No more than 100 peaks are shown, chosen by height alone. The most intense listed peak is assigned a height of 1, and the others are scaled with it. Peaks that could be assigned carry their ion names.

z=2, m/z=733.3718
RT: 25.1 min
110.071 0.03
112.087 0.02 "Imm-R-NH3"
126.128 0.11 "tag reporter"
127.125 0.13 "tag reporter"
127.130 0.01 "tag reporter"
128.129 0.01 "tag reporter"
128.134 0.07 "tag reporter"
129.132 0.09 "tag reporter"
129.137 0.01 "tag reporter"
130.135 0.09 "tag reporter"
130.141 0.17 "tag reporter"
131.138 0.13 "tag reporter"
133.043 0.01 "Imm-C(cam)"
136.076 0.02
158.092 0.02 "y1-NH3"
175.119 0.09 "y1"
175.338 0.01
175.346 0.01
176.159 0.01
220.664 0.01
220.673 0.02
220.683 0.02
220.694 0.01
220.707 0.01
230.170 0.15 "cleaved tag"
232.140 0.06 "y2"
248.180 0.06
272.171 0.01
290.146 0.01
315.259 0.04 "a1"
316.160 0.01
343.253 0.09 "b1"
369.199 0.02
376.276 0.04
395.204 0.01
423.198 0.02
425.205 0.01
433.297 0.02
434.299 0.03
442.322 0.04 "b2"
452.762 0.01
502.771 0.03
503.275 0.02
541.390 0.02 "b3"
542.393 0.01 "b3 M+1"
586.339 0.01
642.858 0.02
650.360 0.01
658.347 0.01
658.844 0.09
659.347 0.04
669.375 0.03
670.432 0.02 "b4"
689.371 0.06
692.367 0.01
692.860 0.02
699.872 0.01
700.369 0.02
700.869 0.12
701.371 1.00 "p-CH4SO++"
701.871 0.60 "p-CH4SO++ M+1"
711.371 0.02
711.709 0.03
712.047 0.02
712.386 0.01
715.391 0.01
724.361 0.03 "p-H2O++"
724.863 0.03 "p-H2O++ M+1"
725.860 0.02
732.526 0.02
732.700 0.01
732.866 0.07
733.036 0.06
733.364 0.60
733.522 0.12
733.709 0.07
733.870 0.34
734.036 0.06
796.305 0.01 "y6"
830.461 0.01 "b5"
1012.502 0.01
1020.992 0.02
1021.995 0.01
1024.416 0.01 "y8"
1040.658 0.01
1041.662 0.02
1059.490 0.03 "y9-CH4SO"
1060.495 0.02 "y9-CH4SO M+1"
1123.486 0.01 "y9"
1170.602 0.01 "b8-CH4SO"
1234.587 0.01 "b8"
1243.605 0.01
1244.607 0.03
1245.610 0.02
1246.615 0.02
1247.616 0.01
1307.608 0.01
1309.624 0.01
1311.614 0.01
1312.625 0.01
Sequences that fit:
1. [+229.1629]-IVVEC[+57.0215]M[+15.9949]QEGR 99%
Mass error: +1.5 ppm; Backbone bonds with an ion: 7 of 9; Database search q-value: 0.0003; Precursor neutral mass: 1464.729 Da

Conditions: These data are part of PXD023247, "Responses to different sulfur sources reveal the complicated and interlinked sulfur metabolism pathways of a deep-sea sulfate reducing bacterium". Origin (species): Oceanidesulfovibrio marinus. Conditions of this sample: run type: fraction series; strain: CS1; material: cells. The proteins were cleaved with trypsin. Peptides were fragmented with HCD and the spectra were recorded on Q Exactive Plus.